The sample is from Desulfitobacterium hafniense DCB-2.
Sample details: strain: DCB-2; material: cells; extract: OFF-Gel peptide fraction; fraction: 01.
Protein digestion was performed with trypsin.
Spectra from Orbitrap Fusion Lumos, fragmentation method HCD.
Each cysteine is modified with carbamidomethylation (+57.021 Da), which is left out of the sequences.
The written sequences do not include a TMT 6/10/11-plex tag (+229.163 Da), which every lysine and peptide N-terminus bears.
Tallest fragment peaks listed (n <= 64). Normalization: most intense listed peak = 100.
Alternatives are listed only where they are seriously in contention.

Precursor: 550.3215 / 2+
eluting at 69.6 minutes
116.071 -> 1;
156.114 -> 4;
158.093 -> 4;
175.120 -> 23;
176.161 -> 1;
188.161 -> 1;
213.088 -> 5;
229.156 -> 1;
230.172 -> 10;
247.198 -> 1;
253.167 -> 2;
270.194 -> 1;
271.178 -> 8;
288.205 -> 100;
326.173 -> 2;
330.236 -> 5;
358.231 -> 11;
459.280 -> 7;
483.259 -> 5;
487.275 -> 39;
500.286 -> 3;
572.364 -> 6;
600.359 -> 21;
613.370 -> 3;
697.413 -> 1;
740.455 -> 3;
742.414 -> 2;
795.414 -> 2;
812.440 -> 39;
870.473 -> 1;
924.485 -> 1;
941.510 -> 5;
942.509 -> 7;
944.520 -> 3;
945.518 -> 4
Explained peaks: y1 = 175.120, y2 = 288.205, y4 = 500.286, y5 = 613.370, y6 = 742.414, b1 = 358.231, b2 = 487.275, b3 = 600.359, b4 = 697.413, b5 = 812.440, y1-NH3 = 158.093, y2-H2O = 270.194, y2-NH3 = 271.178, y4-NH3 = 483.259, b5-NH3 = 795.414, a1 = 330.236, a2 = 459.280, a3 = 572.364, int PD = 213.088, int IPD = 326.173, tag ion = 230.172
First choice: QEIPDIR [almost certain]
Modifications: only the fixed ones | Formula: C45[13C]4H83N12[15N]O15 | Calculated mass: 1098.6236 Da | Explained intensity: 89% | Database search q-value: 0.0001 | Organism: Desulfitobacterium hafniense | Residues whose order the peaks leave open: none